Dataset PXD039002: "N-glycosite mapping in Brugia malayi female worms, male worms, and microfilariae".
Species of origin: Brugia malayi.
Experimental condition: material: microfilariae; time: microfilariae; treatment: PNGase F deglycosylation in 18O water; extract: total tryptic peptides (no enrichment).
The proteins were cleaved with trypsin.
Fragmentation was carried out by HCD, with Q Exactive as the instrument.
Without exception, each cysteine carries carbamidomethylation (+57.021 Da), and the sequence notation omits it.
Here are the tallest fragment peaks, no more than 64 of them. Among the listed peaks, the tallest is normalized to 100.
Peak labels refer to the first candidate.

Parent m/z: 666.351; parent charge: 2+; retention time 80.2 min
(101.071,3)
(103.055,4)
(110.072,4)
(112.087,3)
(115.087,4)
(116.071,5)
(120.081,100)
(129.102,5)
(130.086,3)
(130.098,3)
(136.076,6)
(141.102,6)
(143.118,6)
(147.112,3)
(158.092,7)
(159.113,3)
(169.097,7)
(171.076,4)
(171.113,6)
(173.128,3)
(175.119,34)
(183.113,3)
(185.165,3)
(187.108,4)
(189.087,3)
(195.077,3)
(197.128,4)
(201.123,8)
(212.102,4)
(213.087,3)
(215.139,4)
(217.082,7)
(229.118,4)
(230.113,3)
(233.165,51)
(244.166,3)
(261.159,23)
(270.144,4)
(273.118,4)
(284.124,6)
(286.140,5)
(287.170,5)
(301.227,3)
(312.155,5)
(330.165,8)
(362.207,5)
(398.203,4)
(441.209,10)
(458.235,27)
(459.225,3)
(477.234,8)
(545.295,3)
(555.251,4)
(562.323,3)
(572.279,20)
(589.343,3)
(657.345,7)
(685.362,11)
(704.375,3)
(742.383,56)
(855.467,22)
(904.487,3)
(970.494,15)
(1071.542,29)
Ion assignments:
mz,ion
175.119,y1 +R
458.235,y4 +PAD
572.279,y5 +N
685.362,y6 +L
742.383,y7 +G
855.467,y8 +L
970.494,y9 +D
1071.542,y10 +T
261.159,b2 +FL
362.207,b3 +T
477.234,b4 +D
158.092,y1-NH3
273.118,y2-NH3
441.209,y4-NH3
555.251,y5-NH3
459.225,b4-H2O
233.165,a2
657.345,parent-H2O++
141.102,internal PA-CO
143.118,internal LG-CO
169.097,internal PA
171.113,internal LG
189.087,internal TD-CO
197.128,internal LT-H2O
201.123,internal DL-CO
212.102,internal NP
215.139,internal LT
217.082,internal TD
229.118,internal DL
284.124,internal PAD
286.140,internal DLG
312.155,internal LTD-H2O
330.165,internal LTD
112.087,Imm-R-NH3
120.081,Imm-F
Suggested sequence: FLTDLGLNPADR (0.99)
Theoretical neutral mass: 1330.6881 Da; Matched intensity: 83%; Cleavages seen: 8 of 11; Source protein: Defective in cullin neddylation protein (bma-dcn-1, A0A0I9N576); Location: 90-101; Organism: Brugia malayi; Measured neutral mass: 1330.687 Da